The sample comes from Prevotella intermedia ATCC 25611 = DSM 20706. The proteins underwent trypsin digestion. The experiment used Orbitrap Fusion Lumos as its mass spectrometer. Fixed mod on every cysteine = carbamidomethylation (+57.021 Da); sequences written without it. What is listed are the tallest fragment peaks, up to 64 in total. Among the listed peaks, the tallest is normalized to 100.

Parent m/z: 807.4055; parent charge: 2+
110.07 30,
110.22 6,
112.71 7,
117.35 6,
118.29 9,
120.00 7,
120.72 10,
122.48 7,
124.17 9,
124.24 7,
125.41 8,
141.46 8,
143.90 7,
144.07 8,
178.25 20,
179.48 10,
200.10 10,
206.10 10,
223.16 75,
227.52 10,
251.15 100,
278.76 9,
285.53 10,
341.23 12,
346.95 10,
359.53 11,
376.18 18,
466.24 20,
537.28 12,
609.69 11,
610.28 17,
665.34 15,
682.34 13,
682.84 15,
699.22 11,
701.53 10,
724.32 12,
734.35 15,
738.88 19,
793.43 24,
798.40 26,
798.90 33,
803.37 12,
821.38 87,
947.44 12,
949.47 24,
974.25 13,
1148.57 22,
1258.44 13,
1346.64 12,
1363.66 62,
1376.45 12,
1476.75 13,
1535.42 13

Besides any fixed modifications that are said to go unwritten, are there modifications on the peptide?
No, none.

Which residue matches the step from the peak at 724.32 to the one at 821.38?
They sit 97.06 apart, and that matches proline (P) (residue mass 97.05).

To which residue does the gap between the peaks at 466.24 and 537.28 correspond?
The two peaks differ by 71.04; this matches alanine (A), residue mass 71.04.

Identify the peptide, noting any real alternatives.
1) HLSQAQKPNFSGGDK (0.99)

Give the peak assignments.
110.07 = immonium H, 200.10 = QA internal, 223.16 = a2, 251.15 = b2, 376.18 = y4, 466.24 = b4, 537.28 = b5, 610.28 = y6, 665.34 = b6, 682.34 = y13 2+, 682.84 = y13 2+ isotope, 724.32 = y7, 734.35 = b14 2+, 738.88 = y14 2+, 793.43 = b7, 798.40 = parent-H2O 2+, 798.90 = parent-NH3 2+, 803.37 = y8-H2O, 821.38 = y8, 949.47 = y9, 1148.57 = y11, 1346.64 = y13-NH3, 1363.66 = y13, 1476.75 = y14

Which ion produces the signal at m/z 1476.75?
The signal at m/z 1476.75 corresponds to y14, namely the last 14 residues (LSQAQKPNFSGGDK), charge 1+.